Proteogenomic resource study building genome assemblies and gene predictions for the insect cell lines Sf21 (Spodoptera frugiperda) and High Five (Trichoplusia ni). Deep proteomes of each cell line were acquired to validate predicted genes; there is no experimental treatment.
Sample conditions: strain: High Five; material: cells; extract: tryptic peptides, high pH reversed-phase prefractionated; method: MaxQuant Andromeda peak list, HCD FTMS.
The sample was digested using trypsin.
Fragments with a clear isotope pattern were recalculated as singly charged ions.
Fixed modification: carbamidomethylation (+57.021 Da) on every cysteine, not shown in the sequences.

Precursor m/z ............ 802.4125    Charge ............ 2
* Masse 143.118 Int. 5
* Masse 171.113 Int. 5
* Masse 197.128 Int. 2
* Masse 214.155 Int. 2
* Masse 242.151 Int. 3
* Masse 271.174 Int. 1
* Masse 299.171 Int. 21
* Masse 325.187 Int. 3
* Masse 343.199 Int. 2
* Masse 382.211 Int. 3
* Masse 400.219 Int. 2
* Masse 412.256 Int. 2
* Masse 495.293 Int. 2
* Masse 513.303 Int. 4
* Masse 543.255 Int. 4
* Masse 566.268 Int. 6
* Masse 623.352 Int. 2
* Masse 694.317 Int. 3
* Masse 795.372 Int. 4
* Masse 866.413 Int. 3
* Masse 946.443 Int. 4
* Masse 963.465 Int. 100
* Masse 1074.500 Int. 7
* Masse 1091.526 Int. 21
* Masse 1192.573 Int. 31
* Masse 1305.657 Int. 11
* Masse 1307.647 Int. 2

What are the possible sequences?
GLQLTQPATQGGYGGR
Probability: 99%

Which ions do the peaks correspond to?
963.465: y10+; 1192.573: y12+; 299.171: b3+; 1091.526: y11+; 1305.657: y13+; 1074.500: y11-NH3+; 566.268: y6+; 171.113: b2+; 143.118: a2+; 795.372: y8+; 946.443: y10-NH3+; 513.303: b5+; 866.413: y9+; 242.151: internal LQ; 325.187: internal QLT-H2O; 495.293: b5-H2O+; 412.256: b4+; 214.155: internal LQ-CO; 623.352: b6-H2O+; 343.199: internal QLT; 271.174: a3+

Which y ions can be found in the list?
y6, y8, y9, y10, y11, y12 and y13.

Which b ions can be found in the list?
b2, b3, b4 and b5.

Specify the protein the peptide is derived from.
Small ribosomal subunit protein eS17 (RpS17, Q962R2, Spodoptera frugiperda), residues 116 to 131; it is shared, with other genes numbering 1.